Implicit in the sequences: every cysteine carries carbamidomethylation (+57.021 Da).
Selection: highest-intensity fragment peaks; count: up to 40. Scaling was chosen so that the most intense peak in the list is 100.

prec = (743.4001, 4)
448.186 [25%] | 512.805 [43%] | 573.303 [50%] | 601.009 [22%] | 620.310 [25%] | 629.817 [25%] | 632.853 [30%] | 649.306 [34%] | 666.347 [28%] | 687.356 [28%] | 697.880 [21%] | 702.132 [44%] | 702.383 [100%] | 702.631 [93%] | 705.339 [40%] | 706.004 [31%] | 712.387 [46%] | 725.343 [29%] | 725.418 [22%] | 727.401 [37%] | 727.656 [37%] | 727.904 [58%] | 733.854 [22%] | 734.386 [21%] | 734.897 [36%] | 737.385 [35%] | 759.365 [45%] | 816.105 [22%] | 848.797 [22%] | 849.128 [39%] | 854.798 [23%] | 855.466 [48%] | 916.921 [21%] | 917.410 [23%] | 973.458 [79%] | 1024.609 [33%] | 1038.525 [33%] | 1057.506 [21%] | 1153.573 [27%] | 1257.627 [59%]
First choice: GRVLGPRGLM[Oxidation]PNPKAGTVTTDVAGTVKDF (60%) or none of these (40%)
Fragment assignments:
632.853  b12^2+
666.347  y6
712.387  b21^3+
727.401  precursor-CH4SO^4+
727.656  precursor-CH4SO^4+ isotope
727.904  precursor-CH4SO^4+ 2nd isotope
737.385  y7
854.798  b26^3+
1153.573  y11

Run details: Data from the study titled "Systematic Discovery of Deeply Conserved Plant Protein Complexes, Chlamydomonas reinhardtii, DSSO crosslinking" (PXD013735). The sample was sourced from Chlamydomonas reinhardtii. Native lysate fractionated on BioSep SEC-s-4000; fractions crosslinked with 0.5 mM DSSO for 1 h, ultrafiltered, reduced/alkylated, digested with trypsin or chymotrypsin, C18 desalted; Orbitrap Fusion Lumos, 135 min data-dependent MS2 (CID) and MS3 (HCD) crosslink method. Recorded for this sample: run type: fraction series; strain: UTEX 90; material: whole-cell native extract; treatment: DSSO crosslinking (0.5 mM, 1 hour); extract: size exclusion chromatography fraction of native extract; fraction: SEC fraction 14. Digestion was done with chymotrypsin. Tandem mass spectra were obtained on Orbitrap Fusion Lumos by means of CID fragmentation.